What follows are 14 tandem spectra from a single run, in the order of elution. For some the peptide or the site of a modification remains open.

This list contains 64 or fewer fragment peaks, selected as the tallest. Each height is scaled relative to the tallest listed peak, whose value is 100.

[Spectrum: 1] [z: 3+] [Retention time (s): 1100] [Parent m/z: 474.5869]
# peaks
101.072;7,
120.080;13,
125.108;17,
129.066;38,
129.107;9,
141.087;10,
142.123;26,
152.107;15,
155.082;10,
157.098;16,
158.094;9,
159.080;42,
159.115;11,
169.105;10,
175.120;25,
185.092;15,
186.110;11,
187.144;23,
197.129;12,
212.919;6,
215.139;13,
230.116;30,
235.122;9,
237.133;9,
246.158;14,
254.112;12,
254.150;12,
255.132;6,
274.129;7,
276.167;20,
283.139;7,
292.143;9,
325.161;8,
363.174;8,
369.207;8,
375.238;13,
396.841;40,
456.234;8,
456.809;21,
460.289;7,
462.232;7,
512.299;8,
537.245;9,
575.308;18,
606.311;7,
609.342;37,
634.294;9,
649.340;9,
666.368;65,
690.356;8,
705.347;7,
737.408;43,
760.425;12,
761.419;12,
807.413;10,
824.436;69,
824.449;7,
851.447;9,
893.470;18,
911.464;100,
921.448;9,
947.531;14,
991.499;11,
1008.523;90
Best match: LTGAAPSSAGPHVTR
Reliability: 0.99
Close rivals: nothing close
PTMs: none; Protein match: Exopolyphosphatase (Cgl0408, Q8NT99); Organism: Corynebacterium glutamicum
Annotated peaks: {"101.072": "int. GA-CO", "129.066": "int. GA", "155.082": "int. GP", "157.098": "int. PS-CO", "158.094": "y1-NH3", "175.120": "y1", "185.092": "int. PS", "187.144": "a2", "197.129": "b2-H2O", "215.139": "b2", "230.116": "int. TGA", "237.133": "int. HV", "254.150": "b3-H2O", "276.167": "y2", "292.143": "int. GPH", "369.207": "y7++", "375.238": "y3", "456.234": "y9++", "512.299": "y4", "609.342": "y5", "649.340": "y6-NH3", "666.368": "y6", "737.408": "y7", "807.413": "y8-NH3", "824.436": "y8", "893.470": "y9-H2O", "911.464": "y9", "991.499": "y10-NH3", "1008.523": "y10"}

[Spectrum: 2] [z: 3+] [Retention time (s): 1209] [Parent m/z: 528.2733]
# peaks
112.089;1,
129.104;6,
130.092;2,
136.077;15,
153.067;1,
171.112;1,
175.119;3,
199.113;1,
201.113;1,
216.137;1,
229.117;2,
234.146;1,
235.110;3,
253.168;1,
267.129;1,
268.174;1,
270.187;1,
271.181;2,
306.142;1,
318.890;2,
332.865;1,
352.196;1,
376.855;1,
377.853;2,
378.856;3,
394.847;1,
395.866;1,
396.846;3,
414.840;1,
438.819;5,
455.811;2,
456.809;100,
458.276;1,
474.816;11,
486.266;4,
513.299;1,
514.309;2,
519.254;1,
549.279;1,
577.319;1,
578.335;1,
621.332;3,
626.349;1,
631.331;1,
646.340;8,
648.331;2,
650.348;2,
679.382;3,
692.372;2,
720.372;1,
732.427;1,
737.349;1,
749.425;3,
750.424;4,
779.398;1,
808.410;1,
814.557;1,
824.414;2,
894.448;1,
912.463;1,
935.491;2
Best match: LRSEYASKLDDASK
Reliability: 0.90
Close rivals: nothing close
PTMs: none; Protein match: Cell wall synthesis protein Wag31 (Cgl2150, Q8NNN8); Organism: Corynebacterium glutamicum
Annotated peaks: {"112.089": "Imm-R-NH3", "129.104": "y1-H2O", "136.077": "Imm-Y", "216.137": "y2-H2O", "234.146": "y2", "253.168": "b2-NH3", "270.187": "b2", "458.276": "a4", "486.266": "b4", "549.279": "y10++", "631.331": "b5-H2O", "648.331": "y6", "692.372": "a6", "720.372": "b6", "935.491": "b8"}

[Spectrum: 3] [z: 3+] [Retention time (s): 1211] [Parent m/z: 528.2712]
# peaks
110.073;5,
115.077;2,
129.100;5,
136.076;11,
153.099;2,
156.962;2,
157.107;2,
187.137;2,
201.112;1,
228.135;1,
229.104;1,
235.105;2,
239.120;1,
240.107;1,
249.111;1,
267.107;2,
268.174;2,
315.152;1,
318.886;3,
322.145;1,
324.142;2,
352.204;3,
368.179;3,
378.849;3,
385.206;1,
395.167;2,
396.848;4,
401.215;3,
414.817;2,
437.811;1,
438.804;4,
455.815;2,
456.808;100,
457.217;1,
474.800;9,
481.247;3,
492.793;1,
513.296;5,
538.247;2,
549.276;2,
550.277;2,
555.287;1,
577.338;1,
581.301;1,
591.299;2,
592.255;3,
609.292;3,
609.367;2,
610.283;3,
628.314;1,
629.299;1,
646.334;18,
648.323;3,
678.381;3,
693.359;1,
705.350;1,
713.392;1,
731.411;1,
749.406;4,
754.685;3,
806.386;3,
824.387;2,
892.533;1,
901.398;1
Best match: TLHEGAQSIPMRKD
Reliability: 0.90
Close rivals: nothing close
PTMs: none; Protein match: Acyl-CoA thioesterase 2 (Cgl1664, Q8NPZ7); Organism: Corynebacterium glutamicum
Annotated peaks: {"110.073": "Imm-H", "201.112": "y3-NH3++", "315.152": "y5-NH3++", "352.204": "b3", "401.215": "y3-NH3", "481.247": "b4", "549.276": "y4", "581.301": "a6", "591.299": "b6-H2O", "609.292": "b6", "628.314": "y5-H2O", "629.299": "y5-NH3", "646.334": "y5", "806.386": "b8-H2O", "824.387": "b8"}

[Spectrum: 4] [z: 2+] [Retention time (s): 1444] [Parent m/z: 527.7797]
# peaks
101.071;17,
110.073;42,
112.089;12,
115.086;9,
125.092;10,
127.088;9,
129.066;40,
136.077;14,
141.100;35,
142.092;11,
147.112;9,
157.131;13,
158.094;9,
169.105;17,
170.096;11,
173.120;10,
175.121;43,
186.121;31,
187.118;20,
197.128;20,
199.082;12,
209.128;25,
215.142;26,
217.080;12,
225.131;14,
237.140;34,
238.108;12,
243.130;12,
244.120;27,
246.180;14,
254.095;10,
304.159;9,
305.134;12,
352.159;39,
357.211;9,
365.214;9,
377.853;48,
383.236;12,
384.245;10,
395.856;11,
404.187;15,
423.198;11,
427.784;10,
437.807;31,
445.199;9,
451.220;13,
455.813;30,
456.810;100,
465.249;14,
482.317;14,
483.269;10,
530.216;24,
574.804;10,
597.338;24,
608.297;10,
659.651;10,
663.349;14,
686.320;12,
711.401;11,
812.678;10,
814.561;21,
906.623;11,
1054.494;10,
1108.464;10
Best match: AGDTLDVHVK
Reliability: 0.90
Close rivals: nothing close
PTMs: none; Protein match: Large ribosomal subunit protein bL19 (rplS, Q8NNZ0); Organism: Corynebacterium glutamicum
Annotated peaks: {"101.071": "a2", "110.073": "Imm-H", "129.066": "b2", "147.112": "y1", "246.180": "y2", "383.236": "y3", "482.317": "y4", "597.338": "y5"}

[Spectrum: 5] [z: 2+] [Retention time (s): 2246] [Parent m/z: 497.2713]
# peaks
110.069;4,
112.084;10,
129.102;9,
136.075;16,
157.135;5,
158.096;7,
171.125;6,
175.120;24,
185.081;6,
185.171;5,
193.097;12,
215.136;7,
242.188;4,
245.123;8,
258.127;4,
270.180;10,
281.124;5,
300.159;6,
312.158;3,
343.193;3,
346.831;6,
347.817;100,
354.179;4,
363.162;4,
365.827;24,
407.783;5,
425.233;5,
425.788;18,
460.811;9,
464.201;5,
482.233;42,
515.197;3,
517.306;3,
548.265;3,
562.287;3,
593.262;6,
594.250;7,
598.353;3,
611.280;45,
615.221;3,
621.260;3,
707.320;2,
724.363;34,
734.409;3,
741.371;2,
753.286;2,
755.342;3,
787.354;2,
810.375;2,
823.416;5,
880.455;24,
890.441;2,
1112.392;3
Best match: LGVIEGYSR
Reliability: 0.99
Close rivals: nothing close
PTMs: none; Protein match: N-acetylmuramoyl-L-alanine amidase (Cgl3092, Q8NL57); Organism: Corynebacterium glutamicum
Annotated peaks: {"136.075": "Imm-Y", "175.120": "y1", "242.188": "a3", "245.123": "y2-NH3", "270.180": "b3", "482.233": "y4", "593.262": "y5-H2O", "594.250": "y5-NH3", "611.280": "y5", "724.363": "y6", "823.416": "y7", "880.455": "y8"}

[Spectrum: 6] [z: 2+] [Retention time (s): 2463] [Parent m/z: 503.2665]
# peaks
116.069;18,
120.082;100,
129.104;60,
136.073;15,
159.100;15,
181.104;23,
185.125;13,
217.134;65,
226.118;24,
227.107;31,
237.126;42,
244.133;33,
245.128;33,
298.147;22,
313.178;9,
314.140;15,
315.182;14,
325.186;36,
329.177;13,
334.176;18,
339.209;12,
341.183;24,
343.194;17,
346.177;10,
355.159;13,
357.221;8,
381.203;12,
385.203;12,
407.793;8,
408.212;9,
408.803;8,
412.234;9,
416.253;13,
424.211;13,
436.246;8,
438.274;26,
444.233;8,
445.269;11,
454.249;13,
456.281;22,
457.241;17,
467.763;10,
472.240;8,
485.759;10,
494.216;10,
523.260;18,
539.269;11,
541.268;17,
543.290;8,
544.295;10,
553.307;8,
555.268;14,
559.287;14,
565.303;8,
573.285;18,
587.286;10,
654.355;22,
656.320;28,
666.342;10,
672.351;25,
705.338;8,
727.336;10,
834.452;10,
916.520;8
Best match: LDKVSEPFA
Reliability: 0.90
Close rivals: nothing close
PTMs: none; Protein match: Predicted oxidoreductases (Related to aryl-alcohol dehydrogenases) (Cgl0100, Q8NU47); Organism: Corynebacterium glutamicum
Annotated peaks: {"120.082": "Imm-F", "237.126": "y2", "334.176": "y3", "339.209": "b3-H2O", "343.194": "int. DKV", "385.203": "b7++", "438.274": "b4-H2O", "456.281": "b4", "654.355": "b6-H2O", "672.351": "b6"}

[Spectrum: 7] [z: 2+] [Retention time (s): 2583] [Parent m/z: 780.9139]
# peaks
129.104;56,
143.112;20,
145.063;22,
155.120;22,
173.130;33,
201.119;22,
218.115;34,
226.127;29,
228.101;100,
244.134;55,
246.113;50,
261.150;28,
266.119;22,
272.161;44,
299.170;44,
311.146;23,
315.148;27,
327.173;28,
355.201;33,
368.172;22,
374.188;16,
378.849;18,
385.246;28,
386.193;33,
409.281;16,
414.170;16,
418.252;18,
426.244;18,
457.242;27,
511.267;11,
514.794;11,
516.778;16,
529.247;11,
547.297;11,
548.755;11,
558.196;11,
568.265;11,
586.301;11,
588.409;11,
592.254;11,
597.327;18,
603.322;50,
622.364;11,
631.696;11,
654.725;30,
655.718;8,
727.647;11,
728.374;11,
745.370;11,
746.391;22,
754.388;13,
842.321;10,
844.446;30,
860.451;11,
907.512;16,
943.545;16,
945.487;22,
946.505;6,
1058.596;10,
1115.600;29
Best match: SGTVTGLTVAAGEGVNK
Reliability: 0.90
Close rivals: nothing close
PTMs: none; Protein match: Biotin-dependent acyl-coenzyme A carboxylase alpha3 subunit (Cgl0700, Q79VI2); Organism: Corynebacterium glutamicum
Annotated peaks: {"145.063": "b2", "218.115": "a3", "228.101": "b3-H2O", "246.113": "b3", "272.161": "int. TGL", "299.170": "int. VAAG", "327.173": "b4-H2O", "745.370": "y8", "844.446": "y9", "945.487": "y10", "1058.596": "y11", "1115.600": "y12"}

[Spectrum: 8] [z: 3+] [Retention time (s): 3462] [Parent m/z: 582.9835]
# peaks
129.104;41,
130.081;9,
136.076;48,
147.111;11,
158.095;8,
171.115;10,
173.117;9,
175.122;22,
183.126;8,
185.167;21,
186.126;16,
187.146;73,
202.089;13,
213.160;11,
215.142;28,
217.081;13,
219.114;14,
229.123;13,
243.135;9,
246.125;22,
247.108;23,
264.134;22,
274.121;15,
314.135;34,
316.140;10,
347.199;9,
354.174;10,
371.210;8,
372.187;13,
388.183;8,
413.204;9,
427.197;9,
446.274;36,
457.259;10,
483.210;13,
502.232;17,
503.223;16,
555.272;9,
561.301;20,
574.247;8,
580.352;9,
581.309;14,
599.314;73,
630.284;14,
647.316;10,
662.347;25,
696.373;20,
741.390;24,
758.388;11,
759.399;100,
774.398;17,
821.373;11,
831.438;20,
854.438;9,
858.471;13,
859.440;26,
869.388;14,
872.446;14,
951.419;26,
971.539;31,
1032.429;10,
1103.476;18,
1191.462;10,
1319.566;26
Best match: QYIDAGKLVPTDVTAR
Reliability: 0.99
Close rivals: nothing close
PTMs: none; Protein match: Adenylate kinase (adk, P49973); Organism: Corynebacterium glutamicum
Annotated peaks: {"136.076": "Imm-Y", "158.095": "y1-NH3", "175.122": "y1", "264.134": "a2", "274.121": "b2-H2O", "314.135": "int. PTD", "347.199": "y3", "372.187": "int. DAGK", "388.183": "b3-NH3", "413.204": "int. VPTD", "446.274": "y4", "502.232": "b4-H2O", "503.223": "b4-NH3", "561.301": "y5", "574.247": "b5-NH3", "630.284": "b6-H2O", "662.347": "y6", "741.390": "y7-H2O", "758.388": "b7-H2O", "759.399": "y7", "858.471": "y8", "872.446": "b8-NH3", "971.539": "y9"}

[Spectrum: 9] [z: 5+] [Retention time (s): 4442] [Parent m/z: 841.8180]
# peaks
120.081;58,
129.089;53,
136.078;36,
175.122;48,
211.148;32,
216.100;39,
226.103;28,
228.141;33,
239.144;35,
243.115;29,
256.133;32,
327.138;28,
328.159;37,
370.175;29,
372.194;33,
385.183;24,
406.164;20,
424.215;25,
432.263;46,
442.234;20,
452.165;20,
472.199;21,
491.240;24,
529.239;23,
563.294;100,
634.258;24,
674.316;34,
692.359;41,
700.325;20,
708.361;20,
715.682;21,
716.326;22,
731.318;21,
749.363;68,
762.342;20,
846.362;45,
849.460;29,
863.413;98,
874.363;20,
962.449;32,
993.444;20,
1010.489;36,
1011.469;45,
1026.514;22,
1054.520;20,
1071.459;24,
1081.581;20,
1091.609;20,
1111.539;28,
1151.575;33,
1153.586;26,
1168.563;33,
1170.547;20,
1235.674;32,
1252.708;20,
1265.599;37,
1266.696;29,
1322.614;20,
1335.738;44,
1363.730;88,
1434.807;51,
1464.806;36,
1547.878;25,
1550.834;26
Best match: TNQGTSYNQKPLVNLGERVEAGQVIADGPGTFNGEMSLGR
Reliability: 0.90
Close rivals: nothing close
PTMs: none; Protein match: DNA-directed RNA polymerase subunit beta (rpoB, Q8NT26); Organism: Corynebacterium glutamicum
Annotated peaks: {"120.081": "Imm-F", "136.078": "Imm-Y", "175.122": "y1", "216.100": "b2", "256.133": "int. PGT", "327.138": "b3-NH3", "432.263": "y4", "563.294": "y5", "674.316": "y6-H2O", "692.359": "y6", "749.363": "y7", "846.362": "y8-NH3", "863.413": "y8", "993.444": "y9-NH3", "1010.489": "y9", "1111.539": "y10", "1168.563": "y11", "1265.599": "y12", "1322.614": "y13"}

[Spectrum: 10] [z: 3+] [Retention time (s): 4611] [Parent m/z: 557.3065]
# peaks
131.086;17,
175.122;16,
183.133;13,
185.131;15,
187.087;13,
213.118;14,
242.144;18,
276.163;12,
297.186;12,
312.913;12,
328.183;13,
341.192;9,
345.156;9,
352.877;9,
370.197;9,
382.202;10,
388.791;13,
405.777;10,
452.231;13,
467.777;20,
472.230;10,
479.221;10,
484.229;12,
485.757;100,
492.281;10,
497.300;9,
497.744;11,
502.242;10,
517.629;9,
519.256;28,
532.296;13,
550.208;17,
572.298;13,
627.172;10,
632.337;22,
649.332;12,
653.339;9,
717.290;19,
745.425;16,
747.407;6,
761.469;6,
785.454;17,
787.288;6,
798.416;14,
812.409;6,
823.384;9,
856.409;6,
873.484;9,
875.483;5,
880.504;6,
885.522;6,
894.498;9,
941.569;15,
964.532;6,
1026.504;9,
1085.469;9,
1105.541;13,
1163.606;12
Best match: IVNEELVQILGGETR
Reliability: 0.90
Close rivals: nothing close
PTMs: none; Protein match: Signal recognition particle protein (ffh, Q8NNW9); Organism: Corynebacterium glutamicum
Annotated peaks: {"175.122": "y1", "276.163": "y2", "519.256": "y5", "632.337": "y6", "745.425": "y7", "873.484": "y8"}

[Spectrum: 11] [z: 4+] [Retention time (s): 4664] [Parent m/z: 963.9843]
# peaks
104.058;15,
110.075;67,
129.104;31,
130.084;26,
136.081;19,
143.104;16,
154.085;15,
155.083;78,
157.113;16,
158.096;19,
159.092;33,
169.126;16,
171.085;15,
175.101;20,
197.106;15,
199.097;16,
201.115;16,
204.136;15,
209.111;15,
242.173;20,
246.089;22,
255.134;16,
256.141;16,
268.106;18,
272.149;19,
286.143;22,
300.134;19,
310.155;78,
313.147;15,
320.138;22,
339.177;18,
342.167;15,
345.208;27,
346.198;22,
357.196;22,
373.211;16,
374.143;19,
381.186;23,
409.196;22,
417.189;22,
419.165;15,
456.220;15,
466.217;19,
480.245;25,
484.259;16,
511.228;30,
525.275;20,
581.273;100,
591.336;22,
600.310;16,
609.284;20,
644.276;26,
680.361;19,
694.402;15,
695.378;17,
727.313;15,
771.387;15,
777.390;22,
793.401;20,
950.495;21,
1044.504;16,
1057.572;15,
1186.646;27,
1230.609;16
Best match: TAHAEAITPGASSEDIDAAIDRFGPTWVVKDDGLAAGK
Reliability: 0.60
Close rivals: something unlisted [0.40]
Annotated peaks: {"110.075": "Imm-H", "129.104": "y1-H2O", "130.084": "y1-NH3", "155.083": "b2-H2O", "159.092": "Imm-W", "204.136": "y2", "286.143": "int. DGL", "310.155": "b3", "381.186": "b4", "484.259": "int. PTWV", "581.273": "b6", "680.361": "y13++", "777.390": "b8-H2O"}

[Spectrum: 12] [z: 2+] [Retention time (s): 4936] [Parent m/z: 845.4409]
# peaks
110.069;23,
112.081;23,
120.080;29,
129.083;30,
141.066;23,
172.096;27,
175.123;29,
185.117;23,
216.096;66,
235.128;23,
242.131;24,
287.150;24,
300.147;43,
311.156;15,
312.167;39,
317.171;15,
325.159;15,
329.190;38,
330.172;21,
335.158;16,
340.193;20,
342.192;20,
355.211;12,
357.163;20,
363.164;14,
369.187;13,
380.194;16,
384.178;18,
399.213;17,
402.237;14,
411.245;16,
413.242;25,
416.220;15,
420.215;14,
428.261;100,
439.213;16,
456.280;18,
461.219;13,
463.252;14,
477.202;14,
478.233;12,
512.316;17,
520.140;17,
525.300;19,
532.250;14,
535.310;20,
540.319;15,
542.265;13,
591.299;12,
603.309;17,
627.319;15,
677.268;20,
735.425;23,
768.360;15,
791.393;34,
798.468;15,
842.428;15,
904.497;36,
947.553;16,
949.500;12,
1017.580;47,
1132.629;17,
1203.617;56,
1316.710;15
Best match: TNASLADLIFTDVPGR
Reliability: 0.99
Close rivals: nothing close
PTMs: none; Protein match: CRP-like cAMP-activated global transcriptional regulator (glxR, Q79VI7); Organism: Corynebacterium glutamicum
Annotated peaks: {"120.080": "Imm-F", "216.096": "b2", "312.167": "y3-NH3", "329.190": "y3", "428.261": "y4", "627.319": "y6-NH3", "791.393": "y7", "904.497": "y8", "1017.580": "y9", "1203.617": "y11", "1316.710": "y12"}

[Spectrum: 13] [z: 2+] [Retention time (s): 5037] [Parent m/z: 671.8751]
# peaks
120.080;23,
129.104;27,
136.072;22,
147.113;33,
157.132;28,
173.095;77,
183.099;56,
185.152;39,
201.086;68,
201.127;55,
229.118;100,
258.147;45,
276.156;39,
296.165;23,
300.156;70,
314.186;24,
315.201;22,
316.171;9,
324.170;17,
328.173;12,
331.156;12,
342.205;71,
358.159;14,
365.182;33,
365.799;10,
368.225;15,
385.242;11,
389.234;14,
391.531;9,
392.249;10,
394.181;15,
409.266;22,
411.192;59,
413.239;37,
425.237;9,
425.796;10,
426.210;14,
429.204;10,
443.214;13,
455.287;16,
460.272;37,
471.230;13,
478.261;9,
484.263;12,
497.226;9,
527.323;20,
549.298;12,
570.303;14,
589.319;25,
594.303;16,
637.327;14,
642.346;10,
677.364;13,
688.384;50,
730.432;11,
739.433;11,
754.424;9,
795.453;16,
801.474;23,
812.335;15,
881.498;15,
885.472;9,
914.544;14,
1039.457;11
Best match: EALDLIVEAIEK
Reliability: 0.99
Close rivals: nothing close
PTMs: none; Protein match: Enolase (eno, Q8NRS1); Organism: Corynebacterium glutamicum
Annotated peaks: {"129.104": "y1-H2O", "147.113": "y1", "173.095": "a2", "201.086": "b2", "258.147": "y2-H2O", "276.156": "y2", "296.165": "b3-H2O", "300.156": "int. ALD", "389.234": "y3", "411.192": "b4-H2O", "413.239": "int. ALDL", "429.204": "b4", "443.214": "int. EAIE", "455.287": "int. LDLI", "460.272": "y4", "589.319": "y5", "688.384": "y6", "754.424": "b7", "801.474": "y7", "914.544": "y8"}

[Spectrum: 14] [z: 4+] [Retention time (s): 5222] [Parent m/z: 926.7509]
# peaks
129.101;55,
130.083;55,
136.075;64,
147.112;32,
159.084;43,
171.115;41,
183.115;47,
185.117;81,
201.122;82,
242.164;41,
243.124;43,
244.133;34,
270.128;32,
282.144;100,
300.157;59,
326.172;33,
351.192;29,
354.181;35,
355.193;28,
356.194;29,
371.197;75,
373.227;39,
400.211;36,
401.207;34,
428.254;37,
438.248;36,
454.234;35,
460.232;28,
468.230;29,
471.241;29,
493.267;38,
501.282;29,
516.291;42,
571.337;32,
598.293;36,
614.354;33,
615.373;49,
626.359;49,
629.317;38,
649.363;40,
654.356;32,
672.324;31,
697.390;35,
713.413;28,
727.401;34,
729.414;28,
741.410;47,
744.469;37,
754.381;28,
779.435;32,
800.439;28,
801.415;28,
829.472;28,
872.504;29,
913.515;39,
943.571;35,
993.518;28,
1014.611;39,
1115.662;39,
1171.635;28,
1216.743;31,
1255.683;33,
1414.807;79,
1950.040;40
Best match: EVAAYLVDKGLDSLVLAGTTGESPTTTAAEKLELLK
Reliability: 0.60
Close rivals: something unlisted [0.40]
Annotated peaks: {"129.101": "y1-H2O", "136.075": "Imm-Y", "147.112": "y1", "201.122": "a2", "282.144": "b3-H2O", "300.157": "b3", "371.197": "b4", "428.254": "y7-NH3++", "501.282": "y14+++", "629.317": "b12-NH3++", "943.571": "y8", "1014.611": "y9", "1115.662": "y10", "1414.807": "y13"}

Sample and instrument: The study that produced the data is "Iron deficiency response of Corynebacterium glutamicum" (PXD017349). Organism(s): Corynebacterium glutamicum ATCC 13032. The study examines how the soil bacterium Corynebacterium glutamicum adjusts its proteome to iron limitation during growth in glucose minimal medium. Wild-type cells were grown with regular (36 µM) or low (1 µM) iron in biological triplicates, with technical replicates, and harvested in late exponential phase. They were analysed by shotgun nanoLC-MS/MS and SWATH-MS quantification. Sample conditions: strain: ATCC 13032; genotype: wild type; material: cells; medium: glucose minimal medium; time: late exponential phase; treatment: regular iron; dose: 36 µM iron. The digestion used trypsin. The instrument in this experiment was TripleTOF 6600.